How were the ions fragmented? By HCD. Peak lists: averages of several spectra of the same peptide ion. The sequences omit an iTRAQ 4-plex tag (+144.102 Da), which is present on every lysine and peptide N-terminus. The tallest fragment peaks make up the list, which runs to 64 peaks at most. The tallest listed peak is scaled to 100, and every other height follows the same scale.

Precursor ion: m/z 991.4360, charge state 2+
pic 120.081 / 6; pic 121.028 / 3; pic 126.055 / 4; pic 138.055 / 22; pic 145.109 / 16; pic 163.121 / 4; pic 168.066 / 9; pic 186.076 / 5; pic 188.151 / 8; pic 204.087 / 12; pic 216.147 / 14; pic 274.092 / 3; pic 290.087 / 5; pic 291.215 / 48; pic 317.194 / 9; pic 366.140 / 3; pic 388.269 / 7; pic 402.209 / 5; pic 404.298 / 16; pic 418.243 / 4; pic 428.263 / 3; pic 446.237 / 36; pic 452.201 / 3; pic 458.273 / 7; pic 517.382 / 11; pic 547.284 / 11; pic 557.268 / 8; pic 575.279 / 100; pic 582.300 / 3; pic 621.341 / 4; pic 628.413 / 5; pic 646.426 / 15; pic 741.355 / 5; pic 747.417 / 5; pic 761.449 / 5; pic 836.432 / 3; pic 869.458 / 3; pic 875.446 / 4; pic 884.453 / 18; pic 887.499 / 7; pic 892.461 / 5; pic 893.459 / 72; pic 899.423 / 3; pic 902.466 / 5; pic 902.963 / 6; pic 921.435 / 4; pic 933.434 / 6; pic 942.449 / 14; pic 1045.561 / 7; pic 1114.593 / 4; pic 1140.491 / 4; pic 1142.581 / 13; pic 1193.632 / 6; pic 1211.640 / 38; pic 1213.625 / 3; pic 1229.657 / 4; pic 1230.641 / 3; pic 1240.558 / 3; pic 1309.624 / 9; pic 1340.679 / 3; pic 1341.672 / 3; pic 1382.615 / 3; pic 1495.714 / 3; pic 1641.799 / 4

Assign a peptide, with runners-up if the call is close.
ATEEPS[Phospho]GTGS[Phospho]DELIK
Confidence in the match: 95%
Lower-ranked matches: nothing close

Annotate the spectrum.
  145.109 intact tag
  188.151 a1
  216.147 b1
  291.215 y1
  317.194 b2
  404.298 y2
  418.243 a3
  446.237 b3
  517.382 y3
  547.284 a4
  557.268 b4-H2O
  575.279 b4
  628.413 y4-H2O
  646.426 y4
  741.355 b6-H3PO4
  761.449 y5
  887.499 y7-H3PO4
  899.423 b8-H3PO4
  942.449 parent-H3PO4++
  1045.561 y9-H3PO4
  1309.624 y11-H3PO4

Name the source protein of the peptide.
Caveolae-associated protein 1 (Cavin1, O54724), residues 33 to 47.